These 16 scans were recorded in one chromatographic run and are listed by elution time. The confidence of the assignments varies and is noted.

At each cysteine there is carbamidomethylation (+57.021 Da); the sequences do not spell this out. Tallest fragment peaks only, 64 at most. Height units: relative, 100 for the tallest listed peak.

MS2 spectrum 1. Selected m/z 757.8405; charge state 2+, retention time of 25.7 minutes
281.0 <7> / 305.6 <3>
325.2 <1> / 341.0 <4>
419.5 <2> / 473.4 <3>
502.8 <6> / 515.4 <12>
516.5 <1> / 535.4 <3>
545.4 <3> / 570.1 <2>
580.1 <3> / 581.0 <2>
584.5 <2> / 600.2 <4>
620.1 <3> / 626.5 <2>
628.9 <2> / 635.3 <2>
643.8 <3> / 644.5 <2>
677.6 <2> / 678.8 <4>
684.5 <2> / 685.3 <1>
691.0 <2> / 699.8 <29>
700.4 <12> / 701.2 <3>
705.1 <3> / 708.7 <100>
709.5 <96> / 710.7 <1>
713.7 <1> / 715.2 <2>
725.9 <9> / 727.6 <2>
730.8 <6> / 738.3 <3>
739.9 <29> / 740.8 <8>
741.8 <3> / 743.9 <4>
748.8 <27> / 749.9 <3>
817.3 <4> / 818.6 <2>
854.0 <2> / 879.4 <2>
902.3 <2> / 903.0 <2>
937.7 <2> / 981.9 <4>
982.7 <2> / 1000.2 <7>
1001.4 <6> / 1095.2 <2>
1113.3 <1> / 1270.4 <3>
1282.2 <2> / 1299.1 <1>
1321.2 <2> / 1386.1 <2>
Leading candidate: (ac)-SES(ph)GSKSSQPLASK
Estimated confidence: fairly confident
Competing matches: (ac)-SESGS(ph)KSSQPLASK (doubtful)
Chemical formula: C58H100N17O28P
Mass error: +0.2 ppm
Order taken from the database: S1-E2, S3-S5, K6-S8, P10-L11, A12-K14
Ion assignments under the best match: 708.7 is precursor-H3PO4^2+, 748.8 is precursor-H2O^2+, 515.4 is y5, 580.1 is y12-H3PO4^2+, 305.6 is y3, 643.8 is y6, 473.4 is y9^2+, 628.9 is y12^2+, 516.5 is y5 isotope

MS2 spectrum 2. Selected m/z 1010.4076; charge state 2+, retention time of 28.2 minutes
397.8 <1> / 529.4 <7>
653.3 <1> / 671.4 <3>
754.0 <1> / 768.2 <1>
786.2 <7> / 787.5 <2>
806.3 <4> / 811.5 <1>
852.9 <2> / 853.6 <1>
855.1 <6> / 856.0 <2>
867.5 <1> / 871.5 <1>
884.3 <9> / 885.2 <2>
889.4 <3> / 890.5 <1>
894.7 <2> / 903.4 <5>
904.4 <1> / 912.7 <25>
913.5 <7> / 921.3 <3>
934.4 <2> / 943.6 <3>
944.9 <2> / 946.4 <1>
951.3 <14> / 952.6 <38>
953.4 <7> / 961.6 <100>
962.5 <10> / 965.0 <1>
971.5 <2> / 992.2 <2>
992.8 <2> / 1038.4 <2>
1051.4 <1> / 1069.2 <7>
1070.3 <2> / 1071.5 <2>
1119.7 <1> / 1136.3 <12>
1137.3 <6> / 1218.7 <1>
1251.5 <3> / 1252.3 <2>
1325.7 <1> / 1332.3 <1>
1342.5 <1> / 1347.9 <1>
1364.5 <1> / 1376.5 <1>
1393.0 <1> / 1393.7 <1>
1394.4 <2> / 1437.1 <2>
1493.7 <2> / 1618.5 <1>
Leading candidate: SGS(ph)SQELDGKPSAS(ph)PQER
Estimated confidence: tentative
Competing matches: SGSS(ph)QELDGKPSAS(ph)PQER (doubtful); S(ph)GSSQELDGKPSAS(ph)PQER (doubtful); SGS(ph)SQELDGKPS(ph)ASPQER (doubtful)
Ion assignments under the best match: 961.6 is precursor-H3PO4^2+, 951.3 is y8, 1136.3 is y10, 884.3 is b8, 786.2 is b8-H3PO4, 1069.2 is b10, 529.4 is y4, 855.1 is y15^2+, 1137.3 is y10 isotope, 889.4 is y16-H3PO4^2+, 671.4 is b7-H3PO4, 1251.5 is y11, 1252.3 is y11 isotope, 1070.3 is b10 isotope, 1038.4 is y10-H3PO4, 885.2 is b8 isotope

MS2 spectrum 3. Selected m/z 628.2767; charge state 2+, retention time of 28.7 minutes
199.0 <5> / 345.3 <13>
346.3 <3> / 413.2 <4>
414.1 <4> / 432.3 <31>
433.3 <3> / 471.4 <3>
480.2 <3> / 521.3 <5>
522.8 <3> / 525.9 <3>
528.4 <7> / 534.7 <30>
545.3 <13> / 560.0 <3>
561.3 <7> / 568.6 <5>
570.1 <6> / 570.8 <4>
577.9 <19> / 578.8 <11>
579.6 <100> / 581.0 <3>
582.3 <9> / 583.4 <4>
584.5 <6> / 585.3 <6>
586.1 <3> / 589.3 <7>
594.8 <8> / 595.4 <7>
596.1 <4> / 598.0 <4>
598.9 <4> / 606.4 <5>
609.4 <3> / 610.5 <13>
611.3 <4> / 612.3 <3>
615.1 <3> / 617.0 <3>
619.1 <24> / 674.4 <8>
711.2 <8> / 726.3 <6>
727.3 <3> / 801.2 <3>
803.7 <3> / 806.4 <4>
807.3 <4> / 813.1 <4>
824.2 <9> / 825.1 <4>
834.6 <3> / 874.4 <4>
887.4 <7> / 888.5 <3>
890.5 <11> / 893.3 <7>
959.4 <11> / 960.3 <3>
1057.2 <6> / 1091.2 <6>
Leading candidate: TPS(ph)SEEISPTK
Estimated confidence: fairly confident
Competing matches: TPSS(ph)EEISPTK (doubtful)
Chemical formula: C49H83N12O24P
Mass error: +0.6 ppm
Order taken from the database: S4-E5, P9-K11
Ion assignments under the best match: 579.6 is precursor-H3PO4^2+, 432.3 is y4, 619.1 is precursor-H2O^2+, 577.9 is y10^2+, 545.3 is y5, 345.3 is y3, 890.5 is y8, 959.4 is y9-H3PO4, 824.2 is b7, 582.3 is b5, 674.4 is y6, 711.2 is b6, 893.3 is b8-H2O, 528.4 is y5-NH3, 726.3 is b7-H3PO4, 199.0 is b2, 825.1 is b7 isotope, 583.4 is b5 isotope, 480.2 is y9-H3PO4^2+, 727.3 is b7-H3PO4 isotope, 433.3 is y4 isotope, 960.3 is y9-H3PO4 isotope

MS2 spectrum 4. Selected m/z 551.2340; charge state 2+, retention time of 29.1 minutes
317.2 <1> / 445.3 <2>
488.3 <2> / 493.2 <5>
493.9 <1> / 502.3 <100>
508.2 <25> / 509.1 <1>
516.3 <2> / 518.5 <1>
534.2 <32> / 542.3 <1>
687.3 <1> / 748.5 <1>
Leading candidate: GS(ph)ETMAGAAVK
Estimated confidence: leaning
Competing matches: GSET(ph)MAGAAVK (doubtful)
Ion assignments under the best match: 502.3 is precursor-H3PO4^2+, 488.3 is b5-H3PO4, 516.3 is y6, 317.2 is y3, 687.3 is b8-H3PO4

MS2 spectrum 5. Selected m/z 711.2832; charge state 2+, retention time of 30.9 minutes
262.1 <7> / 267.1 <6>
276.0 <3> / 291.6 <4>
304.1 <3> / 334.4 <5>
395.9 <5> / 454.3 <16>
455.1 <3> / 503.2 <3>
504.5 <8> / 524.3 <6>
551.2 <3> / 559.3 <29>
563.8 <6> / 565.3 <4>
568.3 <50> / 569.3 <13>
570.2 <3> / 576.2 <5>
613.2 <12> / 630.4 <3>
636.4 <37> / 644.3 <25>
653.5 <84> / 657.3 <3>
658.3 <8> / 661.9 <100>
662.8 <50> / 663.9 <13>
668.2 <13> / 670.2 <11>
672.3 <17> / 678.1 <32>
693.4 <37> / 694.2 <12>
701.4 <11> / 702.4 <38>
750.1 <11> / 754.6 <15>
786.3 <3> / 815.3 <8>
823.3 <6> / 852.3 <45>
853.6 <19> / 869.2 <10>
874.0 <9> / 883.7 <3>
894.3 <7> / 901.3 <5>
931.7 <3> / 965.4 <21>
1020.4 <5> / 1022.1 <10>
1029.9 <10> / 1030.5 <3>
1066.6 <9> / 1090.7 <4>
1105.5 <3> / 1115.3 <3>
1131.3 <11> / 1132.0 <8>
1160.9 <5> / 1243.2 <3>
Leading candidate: TSS(ph)TLSEDQMSR
Estimated confidence: tentative
Competing matches: T(ph)SSTLSEDQMSR (doubtful); TSST(ph)LSEDQMSR (doubtful); TS(ph)STLSEDQMSR (doubtful)
Ion assignments under the best match: 661.9 is precursor-H3PO4^2+, 568.3 is y10-H3PO4^2+, 852.3 is y7, 702.4 is precursor-H2O^2+, 636.4 is y5, 559.3 is b6-H3PO4, 965.4 is y8, 1066.6 is y9, 262.1 is y2, 901.3 is b8, 657.3 is b6, 503.2 is y4-H2O, 786.3 is b7

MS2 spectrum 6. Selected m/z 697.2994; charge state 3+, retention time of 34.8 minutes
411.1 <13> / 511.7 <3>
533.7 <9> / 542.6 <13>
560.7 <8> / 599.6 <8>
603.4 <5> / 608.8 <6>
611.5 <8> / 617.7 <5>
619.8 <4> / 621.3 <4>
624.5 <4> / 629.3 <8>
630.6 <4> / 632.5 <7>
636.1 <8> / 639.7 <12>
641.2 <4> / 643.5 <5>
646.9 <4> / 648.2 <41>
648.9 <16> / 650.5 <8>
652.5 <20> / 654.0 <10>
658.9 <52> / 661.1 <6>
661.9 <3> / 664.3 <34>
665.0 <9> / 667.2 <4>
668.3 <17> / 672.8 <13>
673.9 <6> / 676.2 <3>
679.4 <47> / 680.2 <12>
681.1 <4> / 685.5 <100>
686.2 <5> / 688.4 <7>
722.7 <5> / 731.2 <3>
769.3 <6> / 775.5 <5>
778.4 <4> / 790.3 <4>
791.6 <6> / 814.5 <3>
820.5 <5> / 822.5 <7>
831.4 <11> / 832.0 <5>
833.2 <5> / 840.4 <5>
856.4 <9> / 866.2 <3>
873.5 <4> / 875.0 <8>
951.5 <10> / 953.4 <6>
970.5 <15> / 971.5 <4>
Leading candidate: STPS(ph)HGSVSSLNSTGSLS(ph)PK
Estimated confidence: doubtful
Competing matches: ST(ph)PSHGSVSSLNSTGSLS(ph)PK (doubtful); S(ph)TPSHGSVSSLNSTGSLS(ph)PK (doubtful); STPSHGS(ph)VSSLNSTGSLS(ph)PK (doubtful)
Ion assignments under the best match: 664.3 is precursor-H3PO4^3+, 652.5 is b13-H2O^2+, 668.3 is y6, 970.5 is y9, 411.1 is y3, 542.6 is y10^2+, 831.4 is b17-H2O^2+, 951.5 is y18^2+, 856.4 is y8, 560.7 is b11^2+, 875.0 is b18-H3PO4^2+, 822.5 is b9-H3PO4, 769.3 is y7, 791.6 is b17-H3PO4^2+, 833.2 is b8, 971.5 is y9 isotope, 511.7 is b11-H3PO4^2+

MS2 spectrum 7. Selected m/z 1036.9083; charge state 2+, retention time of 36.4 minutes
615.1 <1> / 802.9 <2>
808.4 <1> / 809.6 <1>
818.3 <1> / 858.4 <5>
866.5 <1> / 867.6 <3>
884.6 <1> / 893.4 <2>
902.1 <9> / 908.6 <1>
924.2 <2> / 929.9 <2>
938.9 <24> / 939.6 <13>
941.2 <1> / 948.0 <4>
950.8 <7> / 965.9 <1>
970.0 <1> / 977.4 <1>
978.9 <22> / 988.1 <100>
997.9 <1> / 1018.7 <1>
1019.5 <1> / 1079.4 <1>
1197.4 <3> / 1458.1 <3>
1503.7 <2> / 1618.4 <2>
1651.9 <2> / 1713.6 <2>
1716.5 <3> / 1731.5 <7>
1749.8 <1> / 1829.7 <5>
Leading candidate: TAS(ph)ETRS(ph)EGSEYEEIPK
Estimated confidence: leaning
Competing matches: TAS(ph)ET(ph)RSEGSEYEEIPK (doubtful)
Ion assignments under the best match: 988.1 is precursor-H3PO4^2+, 902.1 is y15-H3PO4^2+, 950.8 is y15^2+, 1731.5 is b15-H3PO4, 1829.7 is b15, 858.4 is y14-H2O^2+, 1716.5 is b14, 1197.4 is b11-H3PO4, 867.6 is y14^2+, 893.4 is b7, 924.2 is b8-H3PO4, 1079.4 is b9

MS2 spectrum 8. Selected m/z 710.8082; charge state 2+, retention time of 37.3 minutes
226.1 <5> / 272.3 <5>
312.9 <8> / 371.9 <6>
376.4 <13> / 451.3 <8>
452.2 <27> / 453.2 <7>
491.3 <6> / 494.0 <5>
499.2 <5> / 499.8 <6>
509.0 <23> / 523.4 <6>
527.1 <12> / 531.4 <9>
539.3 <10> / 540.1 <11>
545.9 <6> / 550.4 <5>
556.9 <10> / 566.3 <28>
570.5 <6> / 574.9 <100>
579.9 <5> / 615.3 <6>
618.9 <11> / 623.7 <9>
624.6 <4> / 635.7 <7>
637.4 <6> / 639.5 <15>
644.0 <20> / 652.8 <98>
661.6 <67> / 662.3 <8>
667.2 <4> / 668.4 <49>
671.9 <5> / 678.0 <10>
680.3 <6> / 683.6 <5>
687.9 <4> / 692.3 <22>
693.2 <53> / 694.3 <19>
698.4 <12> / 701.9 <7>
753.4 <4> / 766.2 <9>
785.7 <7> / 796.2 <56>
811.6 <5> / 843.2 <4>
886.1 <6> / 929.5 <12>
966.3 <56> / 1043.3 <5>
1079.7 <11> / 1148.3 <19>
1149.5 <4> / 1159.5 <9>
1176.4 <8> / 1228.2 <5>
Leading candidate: SSS(ph)LGLQEYNSR
Estimated confidence: leaning
Competing matches: S(ph)SSLGLQEYNSR (doubtful); SS(ph)SLGLQEYNSR (doubtful)
Ion assignments under the best match: 574.9 is y10-H3PO4^2+, 661.6 is precursor-H3PO4^2+, 796.2 is y6, 966.3 is y8, 668.4 is y5, 376.4 is y3, 527.1 is b6-H3PO4, 1079.7 is y9, 539.3 is y4, 623.7 is y10^2+, 1159.5 is b10, 701.9 is precursor-H2O^2+, 753.4 is b7

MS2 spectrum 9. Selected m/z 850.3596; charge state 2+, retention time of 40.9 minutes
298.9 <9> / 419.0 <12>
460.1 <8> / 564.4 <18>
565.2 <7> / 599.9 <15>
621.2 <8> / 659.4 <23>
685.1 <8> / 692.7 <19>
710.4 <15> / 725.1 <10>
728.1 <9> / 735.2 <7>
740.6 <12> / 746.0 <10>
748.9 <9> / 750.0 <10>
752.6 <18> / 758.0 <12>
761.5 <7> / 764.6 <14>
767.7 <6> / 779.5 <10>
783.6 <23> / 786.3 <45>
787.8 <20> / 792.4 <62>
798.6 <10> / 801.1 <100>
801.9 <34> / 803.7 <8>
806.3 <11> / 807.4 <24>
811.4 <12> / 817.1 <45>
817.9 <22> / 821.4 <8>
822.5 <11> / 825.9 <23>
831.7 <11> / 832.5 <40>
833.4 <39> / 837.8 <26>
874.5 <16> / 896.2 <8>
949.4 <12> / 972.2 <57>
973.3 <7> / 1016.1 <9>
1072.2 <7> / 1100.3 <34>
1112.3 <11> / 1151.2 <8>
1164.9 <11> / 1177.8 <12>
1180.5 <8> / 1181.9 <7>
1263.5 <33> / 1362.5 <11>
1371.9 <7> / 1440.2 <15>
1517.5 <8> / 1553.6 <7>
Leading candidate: YSSVYGASVS(ph)DEDLK
Estimated confidence: fairly confident
Chemical formula: C70H107N16O31P
Mass error: +1.2 ppm
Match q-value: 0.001
Order taken from the database: Y1-S2, G6-A7, S8-V9, S10-D13
Ion assignments: 801.1 is precursor-H3PO4^2+, 972.2 is y8, 786.3 is y6, 1100.3 is y10, 1263.5 is y11, 874.5 is y8-H3PO4, 599.9 is b5, 1440.2 is b13, 419.0 is b4-H2O, 1362.5 is y12, 725.1 is y13^2+, 728.1 is b7, 896.2 is b9-H2O, 973.3 is y8 isotope, 1553.6 is b14

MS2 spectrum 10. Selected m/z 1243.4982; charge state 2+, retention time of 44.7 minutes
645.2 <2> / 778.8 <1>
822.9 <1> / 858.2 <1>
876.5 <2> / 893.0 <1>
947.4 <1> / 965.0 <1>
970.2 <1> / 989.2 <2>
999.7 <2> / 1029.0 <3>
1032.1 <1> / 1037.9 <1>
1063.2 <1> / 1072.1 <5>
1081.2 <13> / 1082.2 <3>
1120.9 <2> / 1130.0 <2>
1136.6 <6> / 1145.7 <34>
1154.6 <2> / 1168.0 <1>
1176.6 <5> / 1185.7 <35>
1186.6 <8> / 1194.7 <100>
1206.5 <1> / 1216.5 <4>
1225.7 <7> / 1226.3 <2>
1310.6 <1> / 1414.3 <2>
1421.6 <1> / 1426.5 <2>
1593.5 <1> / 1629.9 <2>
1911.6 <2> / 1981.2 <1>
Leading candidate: NLPSSMFVSSDDAS(ph)RS(ph)PASGEGK
Estimated confidence: tentative
Competing matches: NLPSSMFVSSDDASRS(ph)PAS(ph)GEGK (doubtful); NLPSSMFVSS(ph)DDASRS(ph)PASGEGK (doubtful)
Ion assignments under the best match: 1194.7 is precursor-H3PO4^2+, 1081.2 is y21-H3PO4^2+, 1130.0 is y21^2+, 999.7 is b19-H3PO4^2+

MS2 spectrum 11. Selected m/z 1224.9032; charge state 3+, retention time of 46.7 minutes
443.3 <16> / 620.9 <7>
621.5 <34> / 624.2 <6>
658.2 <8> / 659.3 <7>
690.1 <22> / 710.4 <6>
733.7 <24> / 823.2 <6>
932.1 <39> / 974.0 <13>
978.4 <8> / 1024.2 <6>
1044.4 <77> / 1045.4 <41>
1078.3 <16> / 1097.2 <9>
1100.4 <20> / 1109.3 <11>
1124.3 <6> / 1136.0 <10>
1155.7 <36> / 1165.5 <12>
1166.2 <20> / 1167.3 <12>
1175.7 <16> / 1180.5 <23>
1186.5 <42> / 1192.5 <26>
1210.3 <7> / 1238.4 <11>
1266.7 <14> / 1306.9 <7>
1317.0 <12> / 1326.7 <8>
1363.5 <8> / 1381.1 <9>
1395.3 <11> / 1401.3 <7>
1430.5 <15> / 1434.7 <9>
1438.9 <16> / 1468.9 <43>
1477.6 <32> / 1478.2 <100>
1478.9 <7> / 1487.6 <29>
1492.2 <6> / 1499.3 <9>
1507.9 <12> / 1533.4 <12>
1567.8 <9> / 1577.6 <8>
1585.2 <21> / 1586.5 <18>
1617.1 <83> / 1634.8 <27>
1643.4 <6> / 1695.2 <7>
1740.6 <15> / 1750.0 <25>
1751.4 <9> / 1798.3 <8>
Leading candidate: TAST(ph)PT(ph)PPQTGGSLEPQPNGESPQVAVIIRPDDR
Estimated confidence: doubtful
Competing matches: TAS(ph)TPT(ph)PPQTGGSLEPQPNGESPQVAVIIRPDDR (doubtful); T(ph)ASTPT(ph)PPQTGGSLEPQPNGESPQVAVIIRPDDR (doubtful); TAS(ph)T(ph)PTPPQTGGSLEPQPNGESPQVAVIIRPDDR (doubtful)
Ion assignments under the best match: 1478.2 is y28^2+, 1617.1 is y30^2+, 1044.4 is y19^2+ or b10-H3PO4, 1468.9 is y28-H2O^2+, 932.1 is y17^2+, 1487.6 is b15-H3PO4, 1634.8 is b31^2+ or y15-NH3, 1192.5 is precursor-H3PO4^3+, 1750.0 is b33^2+, 733.7 is y13^2+ or y20-H2O^3+, 690.1 is y12^2+, 1586.5 is b30^2+, 1078.3 is y30^3+, 1317.0 is y25^2+, 1165.5 is y21^2+, 1238.4 is b12-H2O, 1109.3 is y20^2+, 1395.3 is b27^2+, 1381.1 is y26^2+, 1499.3 is b29-H2O^2+, 658.2 is y5, 1643.4 is b32-H3PO4^2+, 1124.3 is b10-H2O

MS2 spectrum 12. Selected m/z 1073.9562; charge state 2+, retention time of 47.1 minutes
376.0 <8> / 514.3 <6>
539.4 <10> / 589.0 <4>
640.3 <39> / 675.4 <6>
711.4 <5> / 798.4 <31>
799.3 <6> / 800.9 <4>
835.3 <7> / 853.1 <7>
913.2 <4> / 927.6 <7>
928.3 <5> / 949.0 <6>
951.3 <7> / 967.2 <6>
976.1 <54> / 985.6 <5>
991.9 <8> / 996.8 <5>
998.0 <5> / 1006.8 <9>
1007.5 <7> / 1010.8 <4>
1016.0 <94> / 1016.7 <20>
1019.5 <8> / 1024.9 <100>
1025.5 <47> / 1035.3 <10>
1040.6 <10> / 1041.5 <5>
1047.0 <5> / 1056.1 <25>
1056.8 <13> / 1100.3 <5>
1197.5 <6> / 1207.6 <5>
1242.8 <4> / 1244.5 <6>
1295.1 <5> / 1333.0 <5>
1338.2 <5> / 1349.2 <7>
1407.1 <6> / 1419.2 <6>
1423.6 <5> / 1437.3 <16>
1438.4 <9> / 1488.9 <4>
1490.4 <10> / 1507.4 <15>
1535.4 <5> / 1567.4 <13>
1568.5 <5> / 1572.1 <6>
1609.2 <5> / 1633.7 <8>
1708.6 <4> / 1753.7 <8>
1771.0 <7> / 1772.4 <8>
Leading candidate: YSESLLCSS(ph)LESATYSNR
Estimated confidence: leaning
Competing matches: YSESLLCS(ph)SLESATYSNR (doubtful)
Ion assignments under the best match: 1024.9 is precursor-H3PO4^2+, 640.3 is y5, 798.4 is y7, 1507.4 is b13, 1567.4 is y13, 539.4 is y4, 1040.6 is y9, 1753.7 is b15-H2O, 376.0 is y3, 927.6 is y8, 675.4 is b6-H2O, 799.3 is y7 isotope, 949.0 is y16^2+, 1568.5 is y13 isotope, 1207.6 is y10, 1041.5 is y9 isotope, 711.4 is y6

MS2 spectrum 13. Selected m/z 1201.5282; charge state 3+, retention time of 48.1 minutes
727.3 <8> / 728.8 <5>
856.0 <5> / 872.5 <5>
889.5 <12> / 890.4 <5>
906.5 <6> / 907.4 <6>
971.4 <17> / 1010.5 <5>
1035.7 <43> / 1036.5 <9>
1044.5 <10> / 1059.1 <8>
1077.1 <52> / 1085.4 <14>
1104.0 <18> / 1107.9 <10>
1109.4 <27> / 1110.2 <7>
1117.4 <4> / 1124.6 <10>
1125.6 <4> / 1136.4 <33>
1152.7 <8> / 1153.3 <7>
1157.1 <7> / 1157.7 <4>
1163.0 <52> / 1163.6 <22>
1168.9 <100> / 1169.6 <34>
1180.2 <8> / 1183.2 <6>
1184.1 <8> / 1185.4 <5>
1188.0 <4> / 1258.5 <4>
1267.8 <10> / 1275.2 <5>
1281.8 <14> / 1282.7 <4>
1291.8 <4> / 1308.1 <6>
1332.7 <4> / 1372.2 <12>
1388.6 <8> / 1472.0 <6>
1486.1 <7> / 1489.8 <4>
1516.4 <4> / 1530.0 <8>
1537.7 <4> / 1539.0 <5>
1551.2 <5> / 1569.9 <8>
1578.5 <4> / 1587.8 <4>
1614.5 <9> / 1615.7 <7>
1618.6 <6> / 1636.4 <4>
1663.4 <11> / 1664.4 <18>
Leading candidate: EM(ox)PGSNIES(ph)S(ph)PEVEERPAVLSALDQSQSQPSK
Estimated confidence: leaning
Competing matches: EM(ox)PGS(ph)NIESS(ph)PEVEERPAVLSALDQSQSQPSK (doubtful)
Ion assignments under the best match: 1168.9 is precursor-H3PO4^3+, 1077.1 is y30-H3PO4^3+ or y29^3+, 1035.7 is y19^2+, 971.4 is y18^2+, 1085.4 is y20^2+, 1281.8 is y23^2+, 889.5 is y8, 1107.9 is b19^2+, 727.3 is b7-H2O, 1388.6 is y13, 1059.1 is b19-H3PO4^2+, 1486.1 is y26^2+, 906.5 is y17^2+, 890.4 is y8 isotope, 872.5 is y8-NH3, 1117.4 is y10, 1636.4 is b30-H3PO4^2+, 1537.7 is y28-H3PO4^2+, 1587.8 is b29-H3PO4^2+

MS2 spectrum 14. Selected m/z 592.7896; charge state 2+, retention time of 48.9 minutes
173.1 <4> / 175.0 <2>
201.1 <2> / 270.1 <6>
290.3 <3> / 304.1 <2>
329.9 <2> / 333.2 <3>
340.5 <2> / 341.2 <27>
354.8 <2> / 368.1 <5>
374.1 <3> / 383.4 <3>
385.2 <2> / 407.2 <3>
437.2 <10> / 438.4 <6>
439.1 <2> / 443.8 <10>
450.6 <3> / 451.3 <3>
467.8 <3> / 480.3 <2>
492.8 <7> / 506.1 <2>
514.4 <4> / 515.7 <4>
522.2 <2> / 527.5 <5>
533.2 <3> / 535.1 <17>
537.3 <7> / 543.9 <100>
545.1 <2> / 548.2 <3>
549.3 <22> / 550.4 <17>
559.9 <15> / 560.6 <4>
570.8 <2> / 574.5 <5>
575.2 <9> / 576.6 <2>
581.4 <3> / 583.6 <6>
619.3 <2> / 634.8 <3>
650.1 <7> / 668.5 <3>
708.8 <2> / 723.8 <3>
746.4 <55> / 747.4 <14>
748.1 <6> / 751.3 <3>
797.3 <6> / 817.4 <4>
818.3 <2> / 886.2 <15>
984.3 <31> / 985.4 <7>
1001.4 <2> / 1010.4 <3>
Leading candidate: SIS(ph)APVIFDR
Estimated confidence: confident
Chemical formula: C50H82N13O18P
Mass error: +0.7 ppm
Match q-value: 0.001
Order taken from the database: P5-I7
Ion assignments: 543.9 is precursor-H3PO4^2+, 746.4 is y6, 984.3 is y8, 341.2 is b4-H3PO4, 549.3 is y9^2+, 886.2 is y8-H3PO4, 747.4 is y6 isotope, 437.2 is y3, 443.8 is y8-H3PO4^2+, 985.4 is y8 isotope, 537.3 is b6-H3PO4, 797.3 is b8-H3PO4, 270.1 is b3-H3PO4, 368.1 is b3, 817.4 is y7, 173.1 is a2, 1010.4 is b9, 533.2 is y4-NH3, 290.3 is y2, 818.3 is y7 isotope, 201.1 is b2

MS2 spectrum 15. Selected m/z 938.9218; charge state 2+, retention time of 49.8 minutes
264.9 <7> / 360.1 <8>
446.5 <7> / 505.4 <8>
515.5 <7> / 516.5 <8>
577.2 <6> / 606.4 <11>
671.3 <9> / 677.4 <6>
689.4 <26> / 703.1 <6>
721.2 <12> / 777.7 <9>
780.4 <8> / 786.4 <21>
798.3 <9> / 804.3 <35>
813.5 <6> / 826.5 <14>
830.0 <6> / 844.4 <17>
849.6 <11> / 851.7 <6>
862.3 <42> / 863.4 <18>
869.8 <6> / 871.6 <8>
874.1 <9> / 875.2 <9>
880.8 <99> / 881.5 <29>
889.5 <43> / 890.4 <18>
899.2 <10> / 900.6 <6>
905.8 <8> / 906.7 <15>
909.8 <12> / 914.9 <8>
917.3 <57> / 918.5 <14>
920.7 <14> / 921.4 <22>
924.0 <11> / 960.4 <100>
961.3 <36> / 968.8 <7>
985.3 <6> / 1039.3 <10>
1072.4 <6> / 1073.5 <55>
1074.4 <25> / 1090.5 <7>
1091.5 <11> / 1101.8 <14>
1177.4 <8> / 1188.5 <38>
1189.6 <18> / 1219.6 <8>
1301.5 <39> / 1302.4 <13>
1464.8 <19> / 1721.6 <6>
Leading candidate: TPVDYIDLPYSS(ph)SPSR
Estimated confidence: tentative
Competing matches: TPVDYIDLPYSSS(ph)PSR (doubtful); TPVDYIDLPYS(ph)SSPSR (doubtful)
Ion assignments under the best match: 960.4 is y8, 917.3 is b8, 1073.5 is y9, 889.5 is precursor-H3PO4^2+, 862.3 is y8-H3PO4, 1301.5 is y11, 1188.5 is y10, 961.3 is y8 isotope, 804.3 is b7, 689.4 is b6, 1074.4 is y9 isotope, 786.4 is b7-H2O, 1464.8 is y12, 1189.6 is y10 isotope, 918.5 is b8 isotope, 1302.4 is y11 isotope, 671.3 is b6-H2O, 1177.4 is b10, 515.5 is y5-H3PO4, 1090.5 is y10-H3PO4, 446.5 is y4

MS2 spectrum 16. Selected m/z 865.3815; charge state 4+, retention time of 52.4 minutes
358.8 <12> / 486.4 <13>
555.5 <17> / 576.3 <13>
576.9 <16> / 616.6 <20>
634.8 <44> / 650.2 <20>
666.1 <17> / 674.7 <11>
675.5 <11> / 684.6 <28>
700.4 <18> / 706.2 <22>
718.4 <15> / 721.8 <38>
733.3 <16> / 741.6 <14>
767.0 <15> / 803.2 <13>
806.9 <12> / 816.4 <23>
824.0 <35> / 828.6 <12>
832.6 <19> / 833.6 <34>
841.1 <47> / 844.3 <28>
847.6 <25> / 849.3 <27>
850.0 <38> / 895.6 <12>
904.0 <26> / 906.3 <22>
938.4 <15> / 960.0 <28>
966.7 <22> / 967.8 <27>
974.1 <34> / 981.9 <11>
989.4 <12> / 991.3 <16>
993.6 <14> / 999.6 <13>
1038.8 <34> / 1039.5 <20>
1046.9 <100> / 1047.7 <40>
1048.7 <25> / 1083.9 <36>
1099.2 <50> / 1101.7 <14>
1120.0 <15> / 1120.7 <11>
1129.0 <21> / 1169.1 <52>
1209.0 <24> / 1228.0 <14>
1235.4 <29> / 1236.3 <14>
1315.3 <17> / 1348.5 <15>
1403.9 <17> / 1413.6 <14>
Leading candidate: RCS(ph)VTSVES(ph)TVSSGTQTAIQDDPEQFEVIK
Estimated confidence: doubtful
Competing matches: RCSVTS(ph)VES(ph)TVSSGTQTAIQDDPEQFEVIK (doubtful); RCS(ph)VTS(ph)VESTVSSGTQTAIQDDPEQFEVIK (doubtful); RCSVT(ph)SVES(ph)TVSSGTQTAIQDDPEQFEVIK (doubtful)
Ion assignments under the best match: 1046.9 is y19^2+, 1169.1 is b21-H2O^2+, 841.1 is precursor-H3PO4^4+, 850.0 is b15^2+, 721.8 is b13-H3PO4^2+, 1235.4 is b22^2+ or b23-H3PO4^2+, 960.0 is y17^2+, 1129.0 is b21-H3PO4^2+, 1348.5 is b11-H2O or b24^2+, 989.4 is y8, 1120.7 is b20^2+

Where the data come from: The biological material was derived from Mus musculus. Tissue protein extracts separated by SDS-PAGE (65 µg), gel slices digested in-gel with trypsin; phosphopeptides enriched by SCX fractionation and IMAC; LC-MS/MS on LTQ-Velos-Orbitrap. Conditions of this sample: run type: fraction series; material: testis; extract: phosphopeptides, SCX-IMAC enrichment; fraction: 4. Enzyme used for proteolysis: trypsin. The technique used to fragment the peptides was CID. Low-resolution MS/MS; allow 0.5 m/z on fragment masses.